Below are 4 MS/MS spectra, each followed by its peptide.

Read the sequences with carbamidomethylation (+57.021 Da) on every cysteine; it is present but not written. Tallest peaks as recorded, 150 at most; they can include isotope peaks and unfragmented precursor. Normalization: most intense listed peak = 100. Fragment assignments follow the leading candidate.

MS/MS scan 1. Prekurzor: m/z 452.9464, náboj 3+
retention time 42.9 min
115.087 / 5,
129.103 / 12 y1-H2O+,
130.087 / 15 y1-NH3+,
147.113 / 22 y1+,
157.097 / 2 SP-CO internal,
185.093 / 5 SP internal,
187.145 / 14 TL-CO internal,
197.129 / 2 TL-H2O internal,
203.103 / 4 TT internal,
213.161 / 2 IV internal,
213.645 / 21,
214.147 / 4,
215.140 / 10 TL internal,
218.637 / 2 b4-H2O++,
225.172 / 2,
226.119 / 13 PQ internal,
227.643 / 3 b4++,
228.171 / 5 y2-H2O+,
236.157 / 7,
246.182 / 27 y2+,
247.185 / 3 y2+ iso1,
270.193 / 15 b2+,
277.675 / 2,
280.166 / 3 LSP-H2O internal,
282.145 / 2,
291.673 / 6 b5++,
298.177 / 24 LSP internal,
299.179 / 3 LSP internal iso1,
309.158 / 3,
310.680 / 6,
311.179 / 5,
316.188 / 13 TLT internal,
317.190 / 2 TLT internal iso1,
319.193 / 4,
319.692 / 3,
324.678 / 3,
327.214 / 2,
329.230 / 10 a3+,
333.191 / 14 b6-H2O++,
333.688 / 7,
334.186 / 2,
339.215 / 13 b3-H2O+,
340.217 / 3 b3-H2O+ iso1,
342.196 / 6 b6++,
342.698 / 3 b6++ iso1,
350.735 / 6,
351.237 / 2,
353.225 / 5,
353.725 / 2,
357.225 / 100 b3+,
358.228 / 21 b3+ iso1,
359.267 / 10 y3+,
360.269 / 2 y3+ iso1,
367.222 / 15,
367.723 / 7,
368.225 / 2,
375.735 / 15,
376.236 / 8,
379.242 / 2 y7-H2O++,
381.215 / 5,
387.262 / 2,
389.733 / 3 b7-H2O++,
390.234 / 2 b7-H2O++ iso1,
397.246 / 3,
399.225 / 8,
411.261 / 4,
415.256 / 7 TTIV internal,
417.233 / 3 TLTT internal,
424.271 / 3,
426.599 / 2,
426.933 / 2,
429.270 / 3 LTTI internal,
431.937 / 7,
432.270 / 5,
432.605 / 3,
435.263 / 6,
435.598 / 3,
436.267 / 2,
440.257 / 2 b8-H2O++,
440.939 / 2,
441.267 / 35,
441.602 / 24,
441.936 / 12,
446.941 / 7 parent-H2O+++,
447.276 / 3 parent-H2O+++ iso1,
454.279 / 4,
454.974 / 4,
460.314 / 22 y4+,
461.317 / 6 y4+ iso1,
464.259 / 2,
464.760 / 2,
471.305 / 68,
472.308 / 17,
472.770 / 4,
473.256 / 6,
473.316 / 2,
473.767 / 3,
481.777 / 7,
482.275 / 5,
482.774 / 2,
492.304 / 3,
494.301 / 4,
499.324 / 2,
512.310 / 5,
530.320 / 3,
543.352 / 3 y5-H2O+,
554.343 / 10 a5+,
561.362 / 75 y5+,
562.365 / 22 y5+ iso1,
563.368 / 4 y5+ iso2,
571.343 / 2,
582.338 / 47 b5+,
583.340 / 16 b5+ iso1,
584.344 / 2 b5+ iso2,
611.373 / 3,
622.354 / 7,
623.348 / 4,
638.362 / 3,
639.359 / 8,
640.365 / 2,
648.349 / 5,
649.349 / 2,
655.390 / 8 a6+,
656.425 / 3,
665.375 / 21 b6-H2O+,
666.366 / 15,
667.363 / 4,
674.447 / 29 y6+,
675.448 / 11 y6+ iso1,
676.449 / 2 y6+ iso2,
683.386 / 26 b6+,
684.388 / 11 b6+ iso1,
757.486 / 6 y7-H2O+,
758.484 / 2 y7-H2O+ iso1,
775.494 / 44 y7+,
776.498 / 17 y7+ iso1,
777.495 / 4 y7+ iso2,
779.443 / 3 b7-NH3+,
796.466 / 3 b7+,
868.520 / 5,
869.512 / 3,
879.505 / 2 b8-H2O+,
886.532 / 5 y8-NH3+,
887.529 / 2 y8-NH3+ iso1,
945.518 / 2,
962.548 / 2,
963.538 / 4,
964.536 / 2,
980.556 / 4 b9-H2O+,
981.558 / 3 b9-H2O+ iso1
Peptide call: RLSPQTLTTIVK
Estimated confidence: 99%

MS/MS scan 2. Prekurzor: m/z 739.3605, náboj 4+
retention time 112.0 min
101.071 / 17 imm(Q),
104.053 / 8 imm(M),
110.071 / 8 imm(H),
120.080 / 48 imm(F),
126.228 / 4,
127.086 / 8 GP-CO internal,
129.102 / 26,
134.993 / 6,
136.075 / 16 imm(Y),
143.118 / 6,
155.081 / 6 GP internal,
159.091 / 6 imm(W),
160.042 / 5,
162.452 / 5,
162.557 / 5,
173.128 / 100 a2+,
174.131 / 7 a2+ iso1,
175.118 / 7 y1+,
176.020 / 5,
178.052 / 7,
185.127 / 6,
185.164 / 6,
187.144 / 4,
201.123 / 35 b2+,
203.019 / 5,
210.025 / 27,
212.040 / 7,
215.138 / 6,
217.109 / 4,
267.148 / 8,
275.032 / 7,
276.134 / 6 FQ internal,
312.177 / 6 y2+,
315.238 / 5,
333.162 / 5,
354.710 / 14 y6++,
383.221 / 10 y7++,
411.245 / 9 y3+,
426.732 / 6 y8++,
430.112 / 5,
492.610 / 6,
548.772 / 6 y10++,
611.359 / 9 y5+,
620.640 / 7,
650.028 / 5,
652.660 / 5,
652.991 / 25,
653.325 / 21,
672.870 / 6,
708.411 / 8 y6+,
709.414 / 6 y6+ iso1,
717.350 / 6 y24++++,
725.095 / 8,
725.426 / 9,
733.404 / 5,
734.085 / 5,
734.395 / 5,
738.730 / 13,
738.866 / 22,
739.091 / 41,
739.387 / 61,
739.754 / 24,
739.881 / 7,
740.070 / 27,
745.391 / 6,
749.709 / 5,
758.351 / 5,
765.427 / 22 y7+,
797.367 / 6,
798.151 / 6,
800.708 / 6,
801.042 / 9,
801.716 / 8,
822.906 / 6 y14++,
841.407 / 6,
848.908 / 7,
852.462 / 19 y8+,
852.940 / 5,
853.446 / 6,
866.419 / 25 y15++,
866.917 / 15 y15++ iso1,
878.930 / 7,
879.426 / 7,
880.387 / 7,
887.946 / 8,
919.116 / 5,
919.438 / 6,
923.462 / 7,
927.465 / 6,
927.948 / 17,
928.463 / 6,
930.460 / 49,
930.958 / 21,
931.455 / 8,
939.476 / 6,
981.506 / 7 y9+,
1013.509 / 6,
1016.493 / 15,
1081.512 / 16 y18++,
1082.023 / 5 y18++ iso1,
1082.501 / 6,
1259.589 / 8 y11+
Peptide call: SLSTFQQMWISKQEYDESGPSIVHR at M+1
Estimated confidence: 90%

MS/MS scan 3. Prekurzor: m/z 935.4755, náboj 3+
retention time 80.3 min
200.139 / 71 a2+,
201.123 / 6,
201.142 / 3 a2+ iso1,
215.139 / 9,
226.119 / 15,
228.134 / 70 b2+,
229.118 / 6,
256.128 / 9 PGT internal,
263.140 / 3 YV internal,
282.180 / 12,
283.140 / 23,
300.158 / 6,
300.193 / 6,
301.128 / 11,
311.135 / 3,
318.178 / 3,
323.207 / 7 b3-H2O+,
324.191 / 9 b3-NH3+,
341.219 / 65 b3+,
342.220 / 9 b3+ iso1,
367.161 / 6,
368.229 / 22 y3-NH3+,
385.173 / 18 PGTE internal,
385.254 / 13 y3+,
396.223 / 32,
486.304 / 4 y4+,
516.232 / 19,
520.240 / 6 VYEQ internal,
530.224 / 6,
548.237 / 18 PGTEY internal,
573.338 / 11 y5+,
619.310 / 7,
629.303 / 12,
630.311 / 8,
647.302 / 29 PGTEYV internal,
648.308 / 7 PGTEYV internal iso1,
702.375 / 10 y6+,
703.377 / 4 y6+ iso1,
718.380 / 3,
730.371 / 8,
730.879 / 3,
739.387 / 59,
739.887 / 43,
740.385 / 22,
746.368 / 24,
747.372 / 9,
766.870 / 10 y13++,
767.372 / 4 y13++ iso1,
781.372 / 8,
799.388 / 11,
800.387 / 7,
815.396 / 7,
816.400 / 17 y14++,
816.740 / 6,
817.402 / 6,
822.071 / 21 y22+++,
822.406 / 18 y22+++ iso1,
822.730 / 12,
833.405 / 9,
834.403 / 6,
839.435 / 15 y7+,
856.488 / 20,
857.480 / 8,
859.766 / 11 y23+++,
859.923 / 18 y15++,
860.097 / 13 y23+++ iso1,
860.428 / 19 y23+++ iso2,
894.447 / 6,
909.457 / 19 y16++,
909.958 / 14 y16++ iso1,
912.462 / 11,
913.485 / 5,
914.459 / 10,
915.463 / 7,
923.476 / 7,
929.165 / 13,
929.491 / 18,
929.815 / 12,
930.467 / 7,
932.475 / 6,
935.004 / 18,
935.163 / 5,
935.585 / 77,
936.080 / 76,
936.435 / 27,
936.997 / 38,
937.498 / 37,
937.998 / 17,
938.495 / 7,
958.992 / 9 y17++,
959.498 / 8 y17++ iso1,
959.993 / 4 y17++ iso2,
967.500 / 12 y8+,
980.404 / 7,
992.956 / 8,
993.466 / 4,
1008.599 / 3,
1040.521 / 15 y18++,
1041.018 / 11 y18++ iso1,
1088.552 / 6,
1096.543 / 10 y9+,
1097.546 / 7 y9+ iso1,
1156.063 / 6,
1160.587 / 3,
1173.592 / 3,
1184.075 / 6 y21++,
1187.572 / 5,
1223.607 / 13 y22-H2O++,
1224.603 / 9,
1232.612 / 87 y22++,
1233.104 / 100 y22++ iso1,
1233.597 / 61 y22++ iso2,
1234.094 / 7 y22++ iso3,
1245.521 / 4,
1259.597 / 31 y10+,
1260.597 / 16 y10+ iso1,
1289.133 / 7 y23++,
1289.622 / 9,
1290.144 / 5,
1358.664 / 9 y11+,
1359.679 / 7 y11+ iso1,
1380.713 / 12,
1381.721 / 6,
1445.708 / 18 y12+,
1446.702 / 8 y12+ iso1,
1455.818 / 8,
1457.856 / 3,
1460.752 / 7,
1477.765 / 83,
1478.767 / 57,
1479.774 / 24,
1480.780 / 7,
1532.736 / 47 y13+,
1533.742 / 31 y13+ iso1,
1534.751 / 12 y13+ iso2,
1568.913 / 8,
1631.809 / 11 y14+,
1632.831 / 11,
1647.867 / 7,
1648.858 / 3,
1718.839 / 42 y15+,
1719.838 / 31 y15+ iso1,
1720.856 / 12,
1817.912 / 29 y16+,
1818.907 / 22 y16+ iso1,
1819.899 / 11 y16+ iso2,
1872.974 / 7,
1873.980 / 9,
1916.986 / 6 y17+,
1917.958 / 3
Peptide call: NLLPGTEYVVSVSSVYEQHESTPLR
Estimated confidence: 99%

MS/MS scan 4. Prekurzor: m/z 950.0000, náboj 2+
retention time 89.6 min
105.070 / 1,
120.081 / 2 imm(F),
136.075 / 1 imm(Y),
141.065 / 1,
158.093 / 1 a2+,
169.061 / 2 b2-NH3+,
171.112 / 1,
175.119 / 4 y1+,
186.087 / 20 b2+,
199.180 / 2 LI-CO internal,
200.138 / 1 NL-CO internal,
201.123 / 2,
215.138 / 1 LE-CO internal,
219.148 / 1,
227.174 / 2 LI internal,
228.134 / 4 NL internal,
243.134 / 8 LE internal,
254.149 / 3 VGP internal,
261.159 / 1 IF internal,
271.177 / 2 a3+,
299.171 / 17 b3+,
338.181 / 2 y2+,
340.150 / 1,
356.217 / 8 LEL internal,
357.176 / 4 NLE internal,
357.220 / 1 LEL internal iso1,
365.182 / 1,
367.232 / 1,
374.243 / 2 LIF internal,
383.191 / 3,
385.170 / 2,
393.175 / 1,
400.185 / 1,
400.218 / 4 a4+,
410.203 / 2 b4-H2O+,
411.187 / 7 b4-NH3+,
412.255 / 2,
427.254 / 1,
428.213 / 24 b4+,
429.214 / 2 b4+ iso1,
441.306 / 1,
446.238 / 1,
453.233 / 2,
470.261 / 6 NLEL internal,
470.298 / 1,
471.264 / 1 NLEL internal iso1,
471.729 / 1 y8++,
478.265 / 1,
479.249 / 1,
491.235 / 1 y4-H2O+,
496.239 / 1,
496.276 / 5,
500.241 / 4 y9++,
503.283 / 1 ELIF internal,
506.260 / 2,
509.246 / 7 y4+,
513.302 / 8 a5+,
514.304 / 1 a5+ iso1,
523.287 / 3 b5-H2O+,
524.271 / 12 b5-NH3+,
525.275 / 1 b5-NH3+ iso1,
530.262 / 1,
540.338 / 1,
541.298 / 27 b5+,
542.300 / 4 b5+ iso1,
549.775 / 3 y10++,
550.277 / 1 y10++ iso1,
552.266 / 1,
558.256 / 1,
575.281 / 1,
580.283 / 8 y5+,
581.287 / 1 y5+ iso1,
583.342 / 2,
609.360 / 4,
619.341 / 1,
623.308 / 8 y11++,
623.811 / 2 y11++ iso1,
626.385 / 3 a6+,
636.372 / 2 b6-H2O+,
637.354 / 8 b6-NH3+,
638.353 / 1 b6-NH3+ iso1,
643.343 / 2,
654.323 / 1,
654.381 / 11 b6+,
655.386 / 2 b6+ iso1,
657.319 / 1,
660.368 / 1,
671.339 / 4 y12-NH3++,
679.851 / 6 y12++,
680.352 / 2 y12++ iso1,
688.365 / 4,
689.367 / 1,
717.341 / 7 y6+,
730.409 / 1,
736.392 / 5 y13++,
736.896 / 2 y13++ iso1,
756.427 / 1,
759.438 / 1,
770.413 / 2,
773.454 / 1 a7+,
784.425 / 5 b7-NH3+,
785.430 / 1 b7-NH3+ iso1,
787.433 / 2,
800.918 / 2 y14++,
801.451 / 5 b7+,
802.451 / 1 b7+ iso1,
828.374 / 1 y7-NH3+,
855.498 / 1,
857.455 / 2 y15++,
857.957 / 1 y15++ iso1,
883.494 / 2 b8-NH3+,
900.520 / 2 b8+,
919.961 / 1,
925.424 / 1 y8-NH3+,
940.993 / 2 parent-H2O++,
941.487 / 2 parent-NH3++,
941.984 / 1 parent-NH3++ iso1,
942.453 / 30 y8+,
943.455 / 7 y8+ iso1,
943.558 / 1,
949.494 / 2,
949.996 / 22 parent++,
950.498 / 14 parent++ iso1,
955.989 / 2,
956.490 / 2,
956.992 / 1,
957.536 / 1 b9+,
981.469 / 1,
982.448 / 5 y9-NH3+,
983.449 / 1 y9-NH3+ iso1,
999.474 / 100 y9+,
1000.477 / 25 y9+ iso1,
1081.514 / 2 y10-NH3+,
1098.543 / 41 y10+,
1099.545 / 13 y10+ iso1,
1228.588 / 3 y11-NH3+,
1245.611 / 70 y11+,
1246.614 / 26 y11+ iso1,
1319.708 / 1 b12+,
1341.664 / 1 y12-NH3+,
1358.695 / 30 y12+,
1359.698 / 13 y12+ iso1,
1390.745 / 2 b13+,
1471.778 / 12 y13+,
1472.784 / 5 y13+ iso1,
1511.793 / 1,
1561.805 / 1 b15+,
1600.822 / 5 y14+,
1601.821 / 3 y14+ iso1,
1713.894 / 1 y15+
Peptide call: ANLELIFVGPQHAGNYR
Estimated confidence: 99%

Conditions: Organism of origin: Homo sapiens. Fragmented using HCD.